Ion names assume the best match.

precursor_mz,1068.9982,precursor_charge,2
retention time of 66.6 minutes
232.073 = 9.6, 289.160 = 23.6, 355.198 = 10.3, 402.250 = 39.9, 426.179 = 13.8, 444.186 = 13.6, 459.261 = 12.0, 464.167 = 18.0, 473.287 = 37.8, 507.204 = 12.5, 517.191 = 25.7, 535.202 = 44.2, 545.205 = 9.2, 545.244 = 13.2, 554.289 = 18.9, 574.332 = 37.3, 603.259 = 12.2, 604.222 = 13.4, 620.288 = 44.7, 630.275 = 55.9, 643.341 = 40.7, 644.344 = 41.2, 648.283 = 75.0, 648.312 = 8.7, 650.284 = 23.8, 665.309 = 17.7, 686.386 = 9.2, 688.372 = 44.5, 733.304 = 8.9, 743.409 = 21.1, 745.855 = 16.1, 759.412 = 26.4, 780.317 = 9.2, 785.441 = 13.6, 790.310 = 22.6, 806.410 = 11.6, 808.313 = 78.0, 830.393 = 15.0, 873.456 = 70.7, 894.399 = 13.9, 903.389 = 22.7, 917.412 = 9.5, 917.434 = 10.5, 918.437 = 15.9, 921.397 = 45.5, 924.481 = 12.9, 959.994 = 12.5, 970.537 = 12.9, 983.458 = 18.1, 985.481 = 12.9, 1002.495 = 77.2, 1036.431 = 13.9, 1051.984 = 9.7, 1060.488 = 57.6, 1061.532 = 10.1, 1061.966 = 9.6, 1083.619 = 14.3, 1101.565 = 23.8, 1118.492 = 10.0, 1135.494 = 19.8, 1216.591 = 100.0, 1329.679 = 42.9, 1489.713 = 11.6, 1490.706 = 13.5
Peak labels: 289.160 = y2, 402.250 = y3, 473.287 = y4, 574.332 = y5, 688.372 = y6, 759.412 = y7, 873.456 = y8, 1002.495 = y9, 1101.565 = y10, 1216.591 = y11, 1329.679 = y12, 1489.713 = y13, 917.434 = y16 2+, 464.167 = b4, 535.202 = b5, 648.283 = b6, 808.313 = b7, 921.397 = b8, 1036.431 = b9, 1135.494 = b10, 985.481 = y9-NH3, 517.191 = b5-H2O, 630.275 = b6-H2O, 790.310 = b7-H2O, 903.389 = b8-H2O, 507.204 = a5, 620.288 = a6, 780.317 = a7, 1060.488 = p-NH3 2+, 232.073 = internal C[+57.0215]A, 1490.706 = y13 isotope
Sequence: ATMC[+57.0215]ALC[+57.0215]IDVENANTALNR (very strong, 99%)
Modified residues: carbamidomethylation on C4 and carbamidomethylation on C7 | Formula: C85H145N27O31S3 | Monoisotopic mass: 2135.9762 Da | Precursor error: +2.6 ppm | Explained intensity: 70% | Bond coverage: 15 of 18 | Observed mass: 2135.982 Da | Order not shown by the fragments: A1-M3, N18-R19

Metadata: Biological source: Adineta vaga. The sample: material: whole animal soluble protein extract. Digestion was done with trypsin. Source instrument: timsTOF Pro.